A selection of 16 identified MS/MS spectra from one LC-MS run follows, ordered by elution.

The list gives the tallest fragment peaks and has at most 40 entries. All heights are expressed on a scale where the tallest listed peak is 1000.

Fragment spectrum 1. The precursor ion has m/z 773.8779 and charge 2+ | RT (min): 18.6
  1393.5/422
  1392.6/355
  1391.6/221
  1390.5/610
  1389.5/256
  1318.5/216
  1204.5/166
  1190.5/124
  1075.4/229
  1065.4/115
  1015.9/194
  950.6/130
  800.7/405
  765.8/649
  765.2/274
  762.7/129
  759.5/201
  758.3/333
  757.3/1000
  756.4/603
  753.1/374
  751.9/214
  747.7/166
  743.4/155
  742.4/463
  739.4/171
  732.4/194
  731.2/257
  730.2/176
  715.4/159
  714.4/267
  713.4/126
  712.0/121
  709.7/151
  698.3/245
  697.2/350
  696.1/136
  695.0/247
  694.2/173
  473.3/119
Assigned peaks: b2 (473.3); y3-H2O (714.4); precursor-NH3(2+) (765.8)
Best candidate: [+229.1629]-NEC[+125.0477]NQC[+125.0477]K[+229.1629]
Probability: 0.90
Alternatives: none found
Elemental formula: C58[13C]8H105N15[15N]2O21S2
Theoretical neutral mass: 1545.7321 Da
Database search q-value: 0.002
Order not fixed by the main ion series: N1-E2, C3-K7

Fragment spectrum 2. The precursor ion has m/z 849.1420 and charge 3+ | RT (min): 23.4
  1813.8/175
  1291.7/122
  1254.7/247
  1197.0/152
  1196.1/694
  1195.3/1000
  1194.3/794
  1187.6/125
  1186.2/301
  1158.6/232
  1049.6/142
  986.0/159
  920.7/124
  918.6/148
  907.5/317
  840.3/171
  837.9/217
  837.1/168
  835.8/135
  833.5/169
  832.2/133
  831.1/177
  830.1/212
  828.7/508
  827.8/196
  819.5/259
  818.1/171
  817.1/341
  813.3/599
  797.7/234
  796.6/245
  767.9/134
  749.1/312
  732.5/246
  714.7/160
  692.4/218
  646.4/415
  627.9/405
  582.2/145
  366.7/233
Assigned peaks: y4 (732.5); y4(2+) (366.7); y6 (918.6); y7 (1049.6); y8(2+) (582.2); y9 (1291.7); y9(2+) (646.4); y11(2+) (767.9); b7 (1254.7); b7(2+) (627.9); b8(2+) (692.4); b9(2+) (749.1); b12 (1813.8); b12(2+) (907.5); b15(2+) (1186.2)
Best candidate: [+229.1629]-AK[+229.1629]HSEQDELMADISK[+229.1629]R
Probability: 0.99
Alternatives: none found
Elemental formula: C100[13C]12H188N27[15N]3O34S
Theoretical neutral mass: 2544.3939 Da
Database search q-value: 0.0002
Taxon: Mus musculus
Order not fixed by the main ion series: A1-E5, Q6-D7, A11-D12, I13-K15

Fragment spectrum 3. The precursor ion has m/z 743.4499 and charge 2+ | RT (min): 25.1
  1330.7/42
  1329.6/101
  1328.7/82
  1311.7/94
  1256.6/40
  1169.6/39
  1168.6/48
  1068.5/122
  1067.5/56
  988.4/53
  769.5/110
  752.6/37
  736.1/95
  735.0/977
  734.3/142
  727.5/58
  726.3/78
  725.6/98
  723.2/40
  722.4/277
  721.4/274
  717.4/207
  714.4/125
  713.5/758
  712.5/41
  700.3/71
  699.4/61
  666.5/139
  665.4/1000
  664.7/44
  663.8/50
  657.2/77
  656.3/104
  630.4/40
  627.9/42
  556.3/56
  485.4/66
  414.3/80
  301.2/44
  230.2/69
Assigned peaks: y6 (717.4); b1 (301.2); b2 (414.3); b3 (485.4); b4 (556.3); b6 (769.5); b10(2+) (627.9); b11 (1311.7); b11(2+) (656.3); y6-H2O (699.4); y6-NH3 (700.3); y11-NH3 (1168.6); b6-NH3 (752.6); precursor-H2O(2+) (734.3); y11-NH3 isotope (1169.6)
Best candidate: [+229.1629]-ALAAGRPLFQGR
Probability: 0.99
Alternatives: none found
Elemental formula: C64[13C]4H113N20[15N]O16
Theoretical neutral mass: 1484.8779 Da
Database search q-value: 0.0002
Taxon: Mus musculus
Order not fixed by the main ion series: G5-R6, P7-Q10

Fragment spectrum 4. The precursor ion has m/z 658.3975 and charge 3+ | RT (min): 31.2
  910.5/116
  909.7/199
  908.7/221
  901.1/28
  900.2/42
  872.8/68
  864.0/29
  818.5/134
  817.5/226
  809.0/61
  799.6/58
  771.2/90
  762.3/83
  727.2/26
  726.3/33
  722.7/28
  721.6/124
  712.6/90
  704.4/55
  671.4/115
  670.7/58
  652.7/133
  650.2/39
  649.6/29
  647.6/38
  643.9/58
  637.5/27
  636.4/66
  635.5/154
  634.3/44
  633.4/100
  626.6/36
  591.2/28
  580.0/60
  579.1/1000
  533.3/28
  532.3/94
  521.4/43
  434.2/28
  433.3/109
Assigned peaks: y2 (433.3); y3 (532.3); y4 (633.4); y5 (704.4); y6 (817.5); b5(2+) (579.1); b6(2+) (635.5); b8(2+) (721.6); b9(2+) (771.2); b8-H2O(2+) (712.6); precursor-H2O(3+) (652.7); y2 isotope (434.2); y3 isotope (533.3); y4 isotope (634.3); y6 isotope (818.5)
Best candidate: [+229.1629]-QYK[+229.1629]YDLATVGK[+229.1629]
Probability: 0.99
Alternatives: none found
Elemental formula: C83[13C]12H152N17[15N]3O24
Theoretical neutral mass: 1972.1602 Da
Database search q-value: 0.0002
Taxon: Mus musculus
Order not fixed by the main ion series: Q1-D5, G10-K11

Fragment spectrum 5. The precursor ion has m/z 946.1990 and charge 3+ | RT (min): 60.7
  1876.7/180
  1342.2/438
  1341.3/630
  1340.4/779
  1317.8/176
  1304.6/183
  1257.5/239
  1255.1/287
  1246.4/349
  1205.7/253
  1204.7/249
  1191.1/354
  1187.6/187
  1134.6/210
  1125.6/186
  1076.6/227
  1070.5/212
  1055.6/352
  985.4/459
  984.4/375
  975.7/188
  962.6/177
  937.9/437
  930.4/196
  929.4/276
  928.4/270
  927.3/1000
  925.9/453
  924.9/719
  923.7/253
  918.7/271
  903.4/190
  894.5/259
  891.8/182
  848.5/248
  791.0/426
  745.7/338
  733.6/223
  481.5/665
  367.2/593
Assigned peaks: y2 (733.6); y2(2+) (367.2); y3 (848.5); y4(2+) (481.5); y5 (1076.6); y6 (1204.7); y7 (1317.8); y9(2+) (745.7); y11(2+) (891.8); y12(2+) (927.3); y15(2+) (1070.5); y16(2+) (1134.6); y17(2+) (1191.1); y18(2+) (1255.1); b8 (1055.6); y6-NH3 (1187.6); y13-H2O(2+) (975.7); b15-H2O(2+) (929.4); b7 or y13(2+) (984.4); y16-NH3(2+) or y16-H2O(2+) (1125.6)
Best candidate: [+229.1629]-VQLQNGDAYEATIQDIDK[+229.1629]K[+229.1629]
Probability: 0.99
Alternatives: none found
Elemental formula: C116[13C]12H209N28[15N]3O40
Theoretical neutral mass: 2835.5587 Da
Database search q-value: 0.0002
Taxon: Mus musculus
Order not fixed by the main ion series: N5-D7, Y9-E10, A11-T12

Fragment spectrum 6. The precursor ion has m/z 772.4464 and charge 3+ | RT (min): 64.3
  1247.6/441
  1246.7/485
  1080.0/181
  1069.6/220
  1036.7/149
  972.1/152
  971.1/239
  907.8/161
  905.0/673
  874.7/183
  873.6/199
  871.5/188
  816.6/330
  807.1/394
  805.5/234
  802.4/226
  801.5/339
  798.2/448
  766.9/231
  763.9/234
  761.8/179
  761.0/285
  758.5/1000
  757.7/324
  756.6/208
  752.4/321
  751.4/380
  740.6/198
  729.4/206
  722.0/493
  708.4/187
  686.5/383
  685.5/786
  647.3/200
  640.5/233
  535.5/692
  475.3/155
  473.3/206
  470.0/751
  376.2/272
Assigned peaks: y1 (376.2); y2 (475.3); y4 (685.5); y6 (873.6); y7 (1036.7); y9 (1246.7); y11(2+) (757.7); b6 (801.5); b7(2+) (470.0); b8 (1069.6); b8(2+) (535.5); b10(2+) (640.5); b11(2+) (722.0); y12-H2O(2+) (805.5); b13-H2O(2+) (807.1); b12-NH3(2+) or b12-H2O(2+) (763.9); y4 isotope (686.5); b6 isotope (802.4); y9 isotope (1247.6)
Best candidate: [+229.1629]-SSQGVLHMPLYTSPIVK[+229.1629]
Probability: 0.99
Alternatives: none found
Elemental formula: C100[13C]8H177N23[15N]2O28S
Theoretical neutral mass: 2314.3125 Da
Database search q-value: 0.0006
Taxon: Mus musculus
Order not fixed by the main ion series: S1-L6, P9-L10, T12-S13, P14-I15

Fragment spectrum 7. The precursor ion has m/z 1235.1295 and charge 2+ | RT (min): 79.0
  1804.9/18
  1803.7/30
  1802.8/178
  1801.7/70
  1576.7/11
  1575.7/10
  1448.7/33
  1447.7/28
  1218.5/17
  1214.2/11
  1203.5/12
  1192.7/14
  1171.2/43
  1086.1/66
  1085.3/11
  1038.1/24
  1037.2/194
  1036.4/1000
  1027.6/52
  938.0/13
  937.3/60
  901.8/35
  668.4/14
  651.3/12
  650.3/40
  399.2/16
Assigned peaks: y10 (1447.7); y13 (1801.7); y13(2+) (901.8); y14(2+) (937.3); y16(2+) (1036.4); b4 (399.2); b7 (668.4); b7-H2O (650.3); b12-NH3 (1203.5); b7-H2O isotope (651.3)
Best candidate: [+42.0106]-SGLVPTAPEQPTEEMENQIK[+229.1629]
Probability: 0.90
Alternatives: none found
Elemental formula: C103[13C]4H174N25[15N]O38S
Theoretical neutral mass: 2468.2308 Da
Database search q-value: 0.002
Taxon: Mus musculus
Order not fixed by the main ion series: S1-V4, P5-T6, P8-Q10, P11-K20

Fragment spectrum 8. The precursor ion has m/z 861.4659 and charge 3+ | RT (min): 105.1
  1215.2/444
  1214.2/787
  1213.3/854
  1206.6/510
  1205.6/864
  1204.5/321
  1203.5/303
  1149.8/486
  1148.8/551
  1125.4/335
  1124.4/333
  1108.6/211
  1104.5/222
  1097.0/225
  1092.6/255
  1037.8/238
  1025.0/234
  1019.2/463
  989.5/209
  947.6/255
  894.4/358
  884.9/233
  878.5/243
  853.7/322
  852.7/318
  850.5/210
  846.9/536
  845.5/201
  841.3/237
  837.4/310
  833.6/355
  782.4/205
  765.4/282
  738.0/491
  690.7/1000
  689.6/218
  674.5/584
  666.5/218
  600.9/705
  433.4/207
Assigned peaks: y2 (433.4); y4 (674.5); y6 (878.5); y8 (1108.6); y10(2+) (690.7); y17(2+) (1148.8); b6 (989.5); b8 (1203.5); b10(2+) (738.0); b15(2+) (1019.2); b17(2+) (1104.5); y13-NH3(2+) or y13-H2O(2+) (845.5)
Best candidate: [+229.1629]-GITC[+125.0477]FLVDRDTEGFQIGK[+229.1629]
Probability: 0.99
Alternatives: none found
Elemental formula: C110[13C]8H186N26[15N]2O34S
Theoretical neutral mass: 2581.3616 Da
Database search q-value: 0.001
Taxon: Mus musculus
Order not fixed by the main ion series: I2-L6, V7-D8, R9-D10, T11-E12, G13-F14

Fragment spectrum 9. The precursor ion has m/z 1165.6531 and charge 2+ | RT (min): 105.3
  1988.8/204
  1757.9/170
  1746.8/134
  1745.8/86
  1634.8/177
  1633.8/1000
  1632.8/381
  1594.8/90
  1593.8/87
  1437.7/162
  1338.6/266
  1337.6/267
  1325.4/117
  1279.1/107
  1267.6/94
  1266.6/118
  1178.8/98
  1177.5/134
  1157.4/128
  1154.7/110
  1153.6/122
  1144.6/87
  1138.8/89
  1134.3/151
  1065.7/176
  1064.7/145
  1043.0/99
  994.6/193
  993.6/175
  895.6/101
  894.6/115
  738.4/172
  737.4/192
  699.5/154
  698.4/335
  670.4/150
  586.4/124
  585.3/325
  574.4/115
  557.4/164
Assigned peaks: y6 (574.4); y7 (737.4); y11 (1153.6); y12 (1266.6); y13 (1337.6); y16 (1632.8); y17 (1745.8); y20(2+) (994.6); b4 (585.3); b5 (698.4); b7 (894.6); b8 (993.6); b9 (1064.7); b14 (1593.8); a4 (557.4); a5 (670.4); b4 isotope (586.4); b5 isotope (699.5); y11 isotope (1154.7); y12 isotope (1267.6); y13 isotope (1338.6); b14 isotope (1594.8)
Best candidate: [+229.1629]-LGGQLPVVAISLSEYPSSGAR
Probability: 0.90
Alternatives: none found
Elemental formula: C101[13C]4H173N26[15N]O32
Theoretical neutral mass: 2329.2845 Da
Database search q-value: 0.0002
Taxon: Mus musculus
Order not fixed by the main ion series: G2-Q4, P6-V7, S11-E14, P16-R21

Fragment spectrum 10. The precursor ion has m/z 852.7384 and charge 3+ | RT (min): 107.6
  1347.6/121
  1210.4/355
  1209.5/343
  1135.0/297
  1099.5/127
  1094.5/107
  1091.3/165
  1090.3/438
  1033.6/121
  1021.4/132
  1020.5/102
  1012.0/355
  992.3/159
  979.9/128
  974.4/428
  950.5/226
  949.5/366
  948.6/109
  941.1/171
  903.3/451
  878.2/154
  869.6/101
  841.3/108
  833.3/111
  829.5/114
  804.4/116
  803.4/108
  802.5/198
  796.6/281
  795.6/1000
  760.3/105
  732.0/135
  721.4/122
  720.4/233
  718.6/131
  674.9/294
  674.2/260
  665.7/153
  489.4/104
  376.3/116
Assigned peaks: y6 (802.5); y7 (949.5); y8 (1020.5); y11 (1347.6); y11(2+) (674.2); y12(2+) (732.0); b4 (720.4); b7 (1094.5); b8 (1209.5); b10(2+) (718.6); b12(2+) (804.4); b13(2+) (878.2); b14(2+) (992.3); b17(2+) (1135.0); b12-H2O(2+) (795.6); b16-H2O(2+) (1090.3); b4 isotope (721.4); y6 isotope (803.4); y7 isotope (950.5)
Best candidate: [+229.1629]-VYEVMNEDPETAFC[+125.0477]TLANR
Probability: 0.90
Alternatives: none found
Elemental formula: C108[13C]4H171N26[15N]O37S2
Theoretical neutral mass: 2555.1875 Da
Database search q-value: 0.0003
Taxon: Mus musculus
Order not fixed by the main ion series: V1-V4, M5-E7, P9-E10, T15-A17, N18-R19

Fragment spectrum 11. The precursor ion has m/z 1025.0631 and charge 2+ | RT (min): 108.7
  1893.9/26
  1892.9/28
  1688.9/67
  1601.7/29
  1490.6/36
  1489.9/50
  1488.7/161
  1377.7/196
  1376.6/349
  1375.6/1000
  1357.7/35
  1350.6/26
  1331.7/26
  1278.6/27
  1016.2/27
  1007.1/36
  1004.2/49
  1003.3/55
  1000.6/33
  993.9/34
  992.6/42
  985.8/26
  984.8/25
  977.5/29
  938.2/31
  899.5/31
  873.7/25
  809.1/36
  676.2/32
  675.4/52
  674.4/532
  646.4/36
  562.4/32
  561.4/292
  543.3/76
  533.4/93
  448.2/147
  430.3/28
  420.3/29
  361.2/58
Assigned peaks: y11 (1278.6); y12 (1375.6); y13 (1488.7); y14 (1601.7); y15 (1688.9); b1 (361.2); b2 (448.2); b3 (561.4); b4 (674.4); b6 (899.5); y12-H2O (1357.7); b2-H2O (430.3); b3-H2O (543.3); a2 (420.3); a3 (533.4); a4 (646.4); a7 (1000.6); precursor-H2O(2+) (1016.2); b3 isotope (562.4); b4 isotope (675.4); y12 isotope (1376.6); y13 isotope (1489.9)
Best candidate: [+229.1629]-MSIIPQEPVLFTGTMR
Probability: 0.90
Alternatives: none found
Elemental formula: C89[13C]4H154N21[15N]O25S2
Theoretical neutral mass: 2048.1001 Da
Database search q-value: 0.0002
Taxon: Mus musculus
Order not fixed by the main ion series: E7-R16

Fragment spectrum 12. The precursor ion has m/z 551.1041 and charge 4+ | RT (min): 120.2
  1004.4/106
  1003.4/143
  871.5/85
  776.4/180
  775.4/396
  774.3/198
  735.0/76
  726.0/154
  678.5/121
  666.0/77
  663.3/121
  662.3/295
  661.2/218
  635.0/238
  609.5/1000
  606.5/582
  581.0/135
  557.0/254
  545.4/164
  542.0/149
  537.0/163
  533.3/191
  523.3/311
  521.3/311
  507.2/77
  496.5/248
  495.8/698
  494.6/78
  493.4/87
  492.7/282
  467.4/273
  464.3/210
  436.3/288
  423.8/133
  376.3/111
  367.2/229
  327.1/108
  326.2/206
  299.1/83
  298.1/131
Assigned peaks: y1 (376.3); y2(2+) (367.2); y4(2+) (467.4); y5(2+) (495.8); y6(2+) (545.4); y7(2+) (581.0); y8(2+) (609.5); y9(2+) (666.0); b6 (871.5); b7(2+) (492.7); b8(2+) (521.3); b9(2+) (557.0); b10(2+) (606.5); b11(2+) (635.0); b12(2+) (678.5); b13(2+) (735.0); b13-H2O(2+) (726.0)
Best candidate: [+229.1629]-SALEQLLGAVGSLK[+229.1629]K[+229.1629]
Probability: 0.99
Alternatives: none found
Elemental formula: C91[13C]12H180N21[15N]3O27
Theoretical neutral mass: 2200.3763 Da
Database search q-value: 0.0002
Taxon: Mus musculus
Order not fixed by the main ion series: S1-L6

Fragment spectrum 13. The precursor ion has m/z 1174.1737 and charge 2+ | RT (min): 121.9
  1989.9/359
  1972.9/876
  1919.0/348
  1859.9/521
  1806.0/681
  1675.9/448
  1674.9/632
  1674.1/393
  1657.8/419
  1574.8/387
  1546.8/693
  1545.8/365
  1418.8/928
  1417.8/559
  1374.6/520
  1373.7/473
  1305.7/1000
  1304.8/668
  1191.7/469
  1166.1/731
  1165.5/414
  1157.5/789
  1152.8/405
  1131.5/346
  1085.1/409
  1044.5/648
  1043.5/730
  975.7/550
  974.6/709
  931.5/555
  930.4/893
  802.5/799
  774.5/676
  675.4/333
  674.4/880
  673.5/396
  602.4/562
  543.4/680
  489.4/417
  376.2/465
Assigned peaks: y1 (376.2); y2 (489.4); y3 (602.4); y4 (673.5); y5 (774.5); y7 (974.6); y10 (1304.8); y11 (1417.8); y12 (1545.8); y13 (1674.1); b3 (543.4); b4 (674.4); b5 (802.5); b6 (930.4); b7 (1043.5); b8 (1157.5); b10 (1373.7); b13 (1674.9); b13-NH3 (1657.8); precursor-H2O(2+) (1165.5); precursor-NH3(2+) (1166.1); b4 isotope (675.4); b6 isotope (931.5); y7 isotope (975.7); b13 isotope (1675.9)
Best candidate: [+229.1629]-EALMQQLNSESLTALLK[+229.1629]
Probability: 0.99
Alternatives: none found
Elemental formula: C97[13C]8H181N23[15N]2O32S
Theoretical neutral mass: 2346.3234 Da
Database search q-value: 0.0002
Taxon: Mus musculus
Order not fixed by the main ion series: E1-L3, S9-E10, S11-L12

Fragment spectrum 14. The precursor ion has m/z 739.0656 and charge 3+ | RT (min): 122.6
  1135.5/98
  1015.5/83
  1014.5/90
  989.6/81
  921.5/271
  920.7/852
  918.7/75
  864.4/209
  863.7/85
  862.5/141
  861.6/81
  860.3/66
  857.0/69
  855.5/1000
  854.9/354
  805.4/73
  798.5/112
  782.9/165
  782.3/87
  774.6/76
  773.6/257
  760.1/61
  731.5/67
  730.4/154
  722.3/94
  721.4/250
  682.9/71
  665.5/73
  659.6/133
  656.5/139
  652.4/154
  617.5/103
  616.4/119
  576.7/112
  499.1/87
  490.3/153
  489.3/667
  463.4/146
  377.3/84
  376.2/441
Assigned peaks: y1 (376.2); y2 (489.3); y3 (652.4); b5 (798.5); b7 (1014.5); b9(2+) (665.5); b11(2+) (782.3); b13(2+) (920.7); y4-H2O (721.4); b9-H2O(2+) (656.5); b12-H2O(2+) (854.9); y1 isotope (377.3); y2 isotope (490.3); y4-H2O isotope (722.3)
Best candidate: [+229.1629]-IVQDLSESC[+125.0477]FSYLK[+229.1629]
Probability: 0.90
Alternatives: none found
Elemental formula: C95[13C]8H161N19[15N]2O30S
Theoretical neutral mass: 2214.1648 Da
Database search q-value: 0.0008
Taxon: Mus musculus
Order not fixed by the main ion series: I1-L5, S6-E7, S8-C9, F10-S11

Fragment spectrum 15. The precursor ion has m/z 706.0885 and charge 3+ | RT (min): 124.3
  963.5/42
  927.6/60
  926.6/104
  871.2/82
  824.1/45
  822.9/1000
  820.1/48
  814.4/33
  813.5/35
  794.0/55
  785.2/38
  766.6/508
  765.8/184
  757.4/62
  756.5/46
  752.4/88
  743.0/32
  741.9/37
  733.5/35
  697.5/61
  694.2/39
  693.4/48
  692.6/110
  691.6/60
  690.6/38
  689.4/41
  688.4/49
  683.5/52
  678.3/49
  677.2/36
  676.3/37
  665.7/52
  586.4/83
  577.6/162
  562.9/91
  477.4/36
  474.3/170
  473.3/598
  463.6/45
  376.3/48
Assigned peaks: y1 (376.3); y2 (473.3); y3 (586.4); y4 (733.5); y6 (963.5); b5 (756.5); b6 (813.5); b7 (926.6); b9(2+) (577.6); b11(2+) (692.6); b12(2+) (765.8); b13(2+) (822.9); b14(2+) (871.2); y2 isotope (474.3); b7 isotope (927.6)
Best candidate: [+229.1629]-LTALQGIQVDDFLPK[+229.1629]
Probability: 0.99
Alternatives: none found
Elemental formula: C92[13C]8H164N20[15N]2O27
Theoretical neutral mass: 2115.2345 Da
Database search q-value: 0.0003
Taxon: Mus musculus
Order not fixed by the main ion series: L1-Q5, Q8-V9

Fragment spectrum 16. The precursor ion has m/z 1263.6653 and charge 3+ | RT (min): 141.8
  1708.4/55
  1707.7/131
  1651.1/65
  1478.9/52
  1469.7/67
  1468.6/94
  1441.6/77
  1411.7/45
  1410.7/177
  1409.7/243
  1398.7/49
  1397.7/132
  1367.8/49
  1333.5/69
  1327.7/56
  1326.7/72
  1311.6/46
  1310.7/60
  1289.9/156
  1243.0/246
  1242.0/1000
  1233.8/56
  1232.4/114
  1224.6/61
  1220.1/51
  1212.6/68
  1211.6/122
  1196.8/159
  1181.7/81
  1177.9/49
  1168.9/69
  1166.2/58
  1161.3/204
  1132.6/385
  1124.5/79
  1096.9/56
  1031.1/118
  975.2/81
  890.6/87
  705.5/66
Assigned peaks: y7 (890.6); y9 (1124.5); y10 (1211.6); y11 (1326.7); y12 (1397.7); y13 (1468.6); b9 (1310.7); b10 (1409.7); b10(2+) (705.5); b16(2+) (1031.1); b17(2+) (1096.9); b18(2+) (1161.3); b19(2+) (1196.8); b20(2+) (1232.4); b21(2+) (1289.9); b22(2+) (1333.5); b29(2+) (1651.1); b30(2+) (1707.7); b23-H2O(2+) (1367.8); b8 or y21-H2O(2+) (1181.7); y10 isotope (1212.6); b9 isotope (1311.6); y11 isotope (1327.7); y12 isotope (1398.7); b10 isotope (1410.7)
Best candidate: [+229.1629]-EEITTQHLEVPLQAEIMEAADSSFGSSGLLK[+229.1629]
Probability: 0.90
Alternatives: none found
Elemental formula: C160[13C]8H272N38[15N]2O56S
Theoretical neutral mass: 3787.9596 Da
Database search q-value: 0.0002
Taxon: Mus musculus
Order not fixed by the main ion series: E1-E9, P11-I16, S23-F24, G25-L29

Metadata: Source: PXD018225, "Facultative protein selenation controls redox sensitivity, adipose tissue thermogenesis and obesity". Taxon: Mus musculus. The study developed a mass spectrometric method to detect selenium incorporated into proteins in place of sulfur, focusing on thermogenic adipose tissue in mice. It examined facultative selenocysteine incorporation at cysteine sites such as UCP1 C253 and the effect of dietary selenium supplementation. The peptides result from digestion with trypsin. Acquisition details: instrument LTQ Orbitrap Velos, fragmentation CID. Fragments were measured at unit resolution, so match them within 0.5 m/z.